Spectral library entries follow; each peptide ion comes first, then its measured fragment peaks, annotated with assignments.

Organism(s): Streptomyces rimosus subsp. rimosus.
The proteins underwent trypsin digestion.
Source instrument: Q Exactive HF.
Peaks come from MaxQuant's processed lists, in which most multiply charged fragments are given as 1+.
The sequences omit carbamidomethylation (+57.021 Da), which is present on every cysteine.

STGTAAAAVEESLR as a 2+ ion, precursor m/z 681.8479
101.070:153
110.070:74
115.085:73
116.069:96
127.085:161
129.101:115
143.080:170
147.113:67
155.082:130
157.134:326
159.075:81
161.093:154 a(2)
171.077:82 b(2)-H2O
175.119:179 y(1)
183.150:61
185.129:153
189.088:198 b(2)
212.104:121 internal GTA-H2O
214.119:57 internal AAA
226.119:78
228.098:136 b(3)-H2O
230.113:57 internal GTA
242.114:92
244.166:187
258.109:82
272.172:214
283.141:74
301.152:99 internal GTAA
311.137:65
329.147:179 b(4)-H2O
341.146:72
347.158:75 b(4)
354.179:60
355.160:74
364.162:52
372.189:52
375.236:117 y(3)
382.173:144
400.184:135 b(5)-H2O
412.258:59
415.182:127
453.210:91
471.221:131 b(6)-H2O
504.280:160 y(4)
524.244:81
542.259:74 b(7)-H2O
601.330:54
633.322:292 y(5)
732.391:421 y(6)
771.402:181
803.428:823 y(7)
835.401:204
874.465:1000 y(8)
945.503:968 y(9)
992.592:121
1016.541:559 y(10)
1058.642:65
1091.660:132
1114.542:139
1117.588:90 y(11)
1174.608:277 y(12)
1178.540:146
1301.799:602
1362.873:67
Probability correct: 0.99

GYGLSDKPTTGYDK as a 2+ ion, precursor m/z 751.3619
106.044:60
110.072:138
120.081:58
129.103:392 y(1)-H2O
130.087:150 y(1)-NH3
136.076:234 imm. Y
143.119:117 internal GL-CO
147.113:228 y(1)
159.077:23 internal TG
171.113:91 internal GL
175.120:137
186.088:30
187.071:43
191.082:106
193.098:443 a(2)
221.092:207 b(2)
223.109:61
226.118:84
240.136:24 internal GLS-H2O
244.129:55 y(2)-H2O
251.103:47
258.145:63 internal GLS
262.140:204 y(2)
276.158:32
278.114:602 b(3)
289.155:24
294.152:30
301.130:38
313.152:24 internal SDK-H2O
315.132:23
331.161:43 internal SDK
346.175:35
347.138:38
363.166:57
363.204:83 a(4)
365.147:22
391.197:36 b(4)
482.227:81 y(4)
484.214:23
490.286:22
556.267:73 y(10)(2+)
577.300:23
583.271:112 y(5)
587.278:23
605.299:36
612.809:46 y(11)(2+)
635.267:75 internal PTTGYD
636.318:75
733.841:56
734.353:42
763.358:65 y(7)-H2O
781.374:611 y(7)
909.466:193 y(8)
965.407:25
1024.490:135 y(9)
1077.519:25 b(11)
1093.507:32 y(10)-H2O
1111.529:466 y(10)
1190.076:22
1240.606:27 b(12)
1281.628:363 y(12)
1355.608:47 b(13)
1483.711:59
1502.806:1000
Probability correct: 0.99

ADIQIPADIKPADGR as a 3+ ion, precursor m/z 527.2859
110.072:480
120.081:137
129.103:329
136.076:291
141.066:76
141.103:52
147.113:166
159.077:68 a(2)
169.098:66
175.120:95 y(1)
183.077:149
187.072:80 b(2)
197.129:63
200.104:115
201.124:94
214.156:124
217.134:50
223.156:134
226.155:153
232.141:319 y(2)
242.151:170
244.166:766
249.099:52
249.160:111
251.151:119
284.125:293 internal PAD
290.151:67
300.155:67 b(3)
315.203:118
319.152:120
337.163:371
361.188:70
369.214:111
397.209:120 internal IPAD
450.247:95
462.274:61
515.259:387 y(5)
523.275:109
525.302:48 internal PADIK
533.311:62
540.296:105
546.344:53
592.323:105
604.347:392
611.332:239
643.355:149 y(6)
670.372:138
693.382:48
717.432:308
739.392:110
756.439:105 y(7)
775.433:71
776.436:225
808.414:153
810.431:108
854.492:799
871.463:103 y(8)
942.508:127 y(9)
965.529:91
1018.552:56
1039.556:1000 y(10)
1053.586:171
1152.642:125 y(11)
1263.673:81 y(12)-NH3
Probability correct: 0.99

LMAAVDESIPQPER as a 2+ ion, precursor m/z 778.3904
110.071:247
120.080:175
129.103:244
130.065:91
136.076:260
143.082:94 internal AA
147.113:146
159.091:276
169.098:125
169.134:246
171.113:90 internal AV
175.119:385 y(1)
183.149:72 internal IP-CO
185.129:90
191.087:88
197.129:90
201.124:90 internal SI
202.082:66
211.144:112 internal IP
217.137:326 a(2)
218.152:156
226.119:76 internal PQ
242.151:260 internal AAV
244.107:90
245.133:288 b(2)
270.143:84
315.142:68
316.170:260 b(3)
387.206:153 b(4)
401.216:178 y(3)
626.327:1000 y(5)
664.338:69
672.407:131
739.416:150 y(6)
759.438:285
818.364:102
820.436:97
826.442:292 y(7)
872.521:299
900.501:95
901.507:117
921.478:112
922.494:82
947.506:103
949.400:79
955.486:315 y(8)
1046.579:66
1070.517:804 y(9)
1072.654:123
1084.547:70
1134.558:84
1150.537:69
1169.584:431 y(10)
1185.593:72
1191.578:89
1210.699:66
1240.626:295 y(11)
1244.690:162
1256.615:85
1292.645:401
1311.658:342 y(12)
1315.727:118
1448.698:124
1466.704:94
Probability correct: 0.99

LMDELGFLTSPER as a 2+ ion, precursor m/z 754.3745
110.072:71
120.081:118 imm. F
129.103:48
136.076:52
147.113:48
169.134:377
173.129:59
175.119:171 y(1)
180.102:354
183.149:125
185.129:38
185.165:36
197.129:115 internal LT-H2O
201.124:59
211.144:54
213.087:41
213.160:42
215.139:137 internal LT
217.137:288 a(2)
243.134:174 internal EL
244.100:41
245.077:134 internal DE
245.132:97 b(2)
247.075:60 internal MD
261.128:89
272.161:56
300.155:38 internal ELG
312.157:44
313.191:38
326.171:131
344.182:99
358.161:130 internal DEL
360.159:161 b(3)
376.117:86 internal MDE
384.191:88 y(3)-NH3
401.214:145 y(3)
407.268:55
455.216:42
461.203:58
478.305:53
488.248:126 y(4)
489.199:110 b(4)
589.295:250 y(5)
694.392:62
699.349:59
702.380:241 y(6)
793.459:71
803.402:50
849.448:220 y(7)
879.465:174
904.453:35
906.470:1000 y(8)
992.552:45
993.554:51
1019.553:304 y(9)
1037.527:178
1063.589:194
1148.596:176 y(10)
1162.647:39
1247.665:565
1263.626:465 y(11)
1394.665:52 y(12)
1512.772:45
1583.822:36
Probability correct: 0.99

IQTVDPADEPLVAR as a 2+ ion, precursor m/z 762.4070
131.118:124
158.093:26 y(1)-NH3
173.129:32 internal TV-CO
175.119:42 y(1)
186.088:45
191.087:11
201.124:23 internal TV
208.097:20
212.104:25 internal QT-H2O
213.088:15 internal DP
214.155:18 a(2)
225.124:76 b(2)-NH3
228.135:13
230.114:25 internal QT
242.151:271 b(2)
246.157:28 y(2)
266.150:11
284.124:17 internal DPA
285.157:42
294.146:11
299.173:20
311.172:20
316.151:26 internal TVD
325.188:108 b(3)-H2O
326.173:18 b(3)-NH3
343.199:124 b(3)
368.195:11
379.235:10
396.190:10
396.262:19
413.168:12 internal PADE
424.256:35 b(4)-H2O
426.199:21
427.185:14
444.211:22 internal QTVD
522.259:14
539.283:23 b(5)-H2O
555.363:135 y(5)
557.295:15 b(5)
684.405:193 y(6)
710.315:10
711.317:25
799.432:63 y(7)
870.470:45 y(8)
897.378:43
950.504:11 y(9)-NH3
967.523:1000 y(9)
1010.463:77
1064.528:20
1082.550:294 y(10)
1109.531:44
1181.615:105 y(11)
1237.592:117
1282.668:285 y(12)
1337.649:15
1392.714:18 y(13)-H2O
Probability correct: 0.99